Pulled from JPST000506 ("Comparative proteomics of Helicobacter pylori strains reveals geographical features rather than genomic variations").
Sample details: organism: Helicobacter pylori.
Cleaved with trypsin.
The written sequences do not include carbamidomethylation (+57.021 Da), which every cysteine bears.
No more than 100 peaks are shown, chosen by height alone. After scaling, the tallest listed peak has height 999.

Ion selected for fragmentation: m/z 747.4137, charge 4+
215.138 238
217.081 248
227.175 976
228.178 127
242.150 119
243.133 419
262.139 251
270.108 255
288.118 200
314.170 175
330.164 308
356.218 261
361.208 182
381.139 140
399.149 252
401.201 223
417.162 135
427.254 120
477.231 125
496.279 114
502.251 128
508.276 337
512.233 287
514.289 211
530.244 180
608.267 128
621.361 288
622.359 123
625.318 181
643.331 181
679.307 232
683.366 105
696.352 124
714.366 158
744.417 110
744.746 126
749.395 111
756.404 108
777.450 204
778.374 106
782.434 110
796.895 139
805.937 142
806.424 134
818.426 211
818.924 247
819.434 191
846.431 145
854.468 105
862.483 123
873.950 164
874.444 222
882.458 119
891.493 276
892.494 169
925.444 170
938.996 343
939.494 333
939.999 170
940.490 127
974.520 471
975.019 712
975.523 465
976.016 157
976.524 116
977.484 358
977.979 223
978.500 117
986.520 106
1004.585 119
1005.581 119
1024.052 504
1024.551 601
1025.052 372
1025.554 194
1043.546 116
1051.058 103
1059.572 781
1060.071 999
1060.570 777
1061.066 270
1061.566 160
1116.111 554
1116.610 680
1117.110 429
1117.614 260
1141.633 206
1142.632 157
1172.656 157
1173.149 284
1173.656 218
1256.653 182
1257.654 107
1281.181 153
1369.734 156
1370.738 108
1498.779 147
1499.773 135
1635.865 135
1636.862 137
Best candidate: ILEASELLAVAIQHEIDHLNGVLFVDK (0.99)
Theoretical neutral mass: 2985.6175 Da; Error: +2.7 ppm; Matched intensity: 80%; Bond coverage: 23 of 26; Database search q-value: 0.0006; Protein match: Peptide deformylase (def, Q9ZL51); Position in protein: 125-151; Precursor neutral mass: 2985.626 Da
Ion assignments: 215.138 (internal-LE-CO) | 217.081 (internal-SE) | 227.175 (b(2)) | 228.178 (b(2) isotope) | 242.150 (internal-IQ) | 243.133 (internal-LE) | 262.139 (y(2)) | 270.108 (internal-EAS-H2O) | 288.118 (internal-EAS) | 314.170 (internal-LEA) | 330.164 (internal-SEL) | 356.218 (b(3)) | 361.208 (y(3)) | 401.201 (internal-LEAS) | 417.162 (internal-EASE) | 427.254 (b(4)) | 496.279 (b(5)-H2O) | 508.276 (y(4)) | 514.289 (b(5)) | 621.361 (y(5)) | 622.359 (y(5) isotope) | 625.318 (b(6)-H2O) | 643.331 (b(6)) | 744.417 (y(20)(3+)) | 744.746 (y(20)(3+) isotope) | 756.404 (b(7)) | 777.450 (y(7)) | 818.426 (y(14)(2+)) | 818.924 (y(14)(2+) isotope) | 873.950 (y(15)-NH3(2+)) | 874.444 (y(15)-NH3(2+) isotope) | 882.458 (y(15)(2+)) | 891.493 (y(8)) | 892.494 (y(8) isotope) | 938.996 (y(16)(2+)) | 939.494 (y(16)(2+) isotope) | 939.999 (y(16)(2+) 2nd isotope) | 974.520 (y(17)(2+)) | 975.019 (y(17)(2+) isotope) | 975.523 (y(17)(2+) 2nd isotope) | 976.016 (y(17)(2+) 3rd isotope) | 1004.585 (y(9)) | 1005.581 (y(9) isotope) | 1024.052 (y(18)(2+)) | 1024.551 (y(18)(2+) isotope) | 1025.052 (y(18)(2+) 2nd isotope) | 1025.554 (y(18)(2+) 3rd isotope) | 1051.058 (y(19)-NH3(2+)) | 1059.572 (y(19)(2+)) | 1060.071 (y(19)(2+) isotope) | 1060.570 (y(19)(2+) 2nd isotope) | 1061.066 (y(19)(2+) 3rd isotope) | 1116.111 (y(20)(2+)) | 1116.610 (y(20)(2+) isotope) | 1117.110 (y(20)(2+) 2nd isotope) | 1117.614 (y(20)(2+) 3rd isotope) | 1141.633 (y(10)) | 1142.632 (y(10) isotope) | 1172.656 (y(21)(2+)) | 1173.149 (y(21)(2+) isotope) | 1173.656 (y(21)(2+) 2nd isotope) | 1256.653 (y(11)) | 1257.654 (y(11) isotope) | 1369.734 (y(12)) | 1370.738 (y(12) isotope) | 1498.779 (y(13)) | 1499.773 (y(13) isotope) | 1635.865 (y(14)) | 1636.862 (y(14) isotope)